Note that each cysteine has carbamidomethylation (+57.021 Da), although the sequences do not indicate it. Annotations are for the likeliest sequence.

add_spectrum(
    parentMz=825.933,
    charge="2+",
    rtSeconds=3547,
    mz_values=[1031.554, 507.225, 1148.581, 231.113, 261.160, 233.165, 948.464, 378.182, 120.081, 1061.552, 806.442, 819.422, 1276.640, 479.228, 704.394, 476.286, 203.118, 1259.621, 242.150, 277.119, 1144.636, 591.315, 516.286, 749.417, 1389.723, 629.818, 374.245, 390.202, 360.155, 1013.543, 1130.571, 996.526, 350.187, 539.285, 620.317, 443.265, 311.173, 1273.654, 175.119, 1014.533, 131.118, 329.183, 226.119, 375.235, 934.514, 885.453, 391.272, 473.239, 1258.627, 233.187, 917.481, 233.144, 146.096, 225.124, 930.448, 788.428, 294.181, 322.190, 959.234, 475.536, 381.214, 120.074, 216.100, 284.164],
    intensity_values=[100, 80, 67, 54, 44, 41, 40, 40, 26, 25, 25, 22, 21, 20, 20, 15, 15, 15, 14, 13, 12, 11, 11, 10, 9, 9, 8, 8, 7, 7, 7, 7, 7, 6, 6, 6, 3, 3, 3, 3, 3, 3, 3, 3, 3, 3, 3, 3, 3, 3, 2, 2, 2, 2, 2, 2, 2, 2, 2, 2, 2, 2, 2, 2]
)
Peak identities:
  175.119 y1
  375.235 y3
  476.286 y4
  591.315 y5
  704.394 y6
  819.422 y7
  948.464 y8
  1061.552 y9
  1148.581 y10
  1276.640 y11
  1389.723 y12
  261.160 b2
  374.245 b3
  930.448 y8-18
  1130.571 y10-18
  1259.621 y11-17
  629.818 y11-18^2
  1258.627 b11-17
  233.165 a2
  216.100 internal QS
  242.150 internal LQ
  311.173 internal LQS-18
  329.183 internal LQS
  120.081 F immonium
First choice: FLLQSLEDLDTSLR selected as M+1 (prob. 90%)
Modifications: none; Elemental formula: C73H120N18O25; Calculated monoisotopic mass: 1648.8672 Da; Protein match: Cryptochrome-2 (CRY2, Q49AN0); Organism: Homo sapiens

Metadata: Species sampled: Homo sapiens. The peptides come from proteins digested with trypsin. Note that fragmentation was by HCD.